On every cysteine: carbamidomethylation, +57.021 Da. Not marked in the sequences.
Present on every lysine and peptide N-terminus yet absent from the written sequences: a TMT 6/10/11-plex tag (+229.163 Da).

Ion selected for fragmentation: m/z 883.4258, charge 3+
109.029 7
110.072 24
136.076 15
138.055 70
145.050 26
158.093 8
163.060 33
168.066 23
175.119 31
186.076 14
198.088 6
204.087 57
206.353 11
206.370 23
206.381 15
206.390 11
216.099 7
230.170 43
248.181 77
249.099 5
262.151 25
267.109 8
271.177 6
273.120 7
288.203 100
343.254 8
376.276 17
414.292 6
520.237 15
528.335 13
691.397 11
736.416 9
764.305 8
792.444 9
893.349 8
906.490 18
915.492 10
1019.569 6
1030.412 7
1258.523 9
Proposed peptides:
* LANYTNLSQGVVEHEEDEESR 99%
Mass error: -0.3 ppm; Share of listed intensity explained: 34%; Backbone bonds with an ion: 14 of 20; Protein's organism: Homo sapiens; Measured neutral mass: 2647.256 Da; Residues whose order the peaks leave open: S8-V11, V12-E13, E16-D17
Ions assigned:
109.029 7 ?
110.072 24 H immonium
136.076 15 Y immonium
138.055 70 ?
145.050 26 ?
158.093 8 y1-17
163.060 33 ?
168.066 23 ?
175.119 31 y1
186.076 14 ?
198.088 6 ?
204.087 57 ?
206.353 11 ?
206.370 23 ?
206.381 15 ?
206.390 11 ?
216.099 7 ?
230.170 43 intact tag
248.181 77 ?
249.099 5 ?
262.151 25 y2
267.109 8 ?
271.177 6 ?
273.120 7 SQG internal
288.203 100 ?
343.254 8 b1
376.276 17 ?
414.292 6 b2
520.237 15 y4
528.335 13 b3
691.397 11 b4
736.416 9 ?
764.305 8 y6
792.444 9 b5
893.349 8 y7
906.490 18 b6
915.492 10 ?
1019.569 6 b7
1030.412 7 y8
1258.523 9 y10

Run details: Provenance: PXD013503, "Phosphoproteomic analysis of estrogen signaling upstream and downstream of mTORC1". The sample material stems from Homo sapiens. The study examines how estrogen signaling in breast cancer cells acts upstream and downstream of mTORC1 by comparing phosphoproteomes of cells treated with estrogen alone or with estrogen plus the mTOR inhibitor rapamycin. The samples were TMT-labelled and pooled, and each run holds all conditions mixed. The sample: strain: MCF-7; material: cells; mixed conditions: estrogen; estrogen plus rapamycin. The experiment used Q Exactive as its mass spectrometer.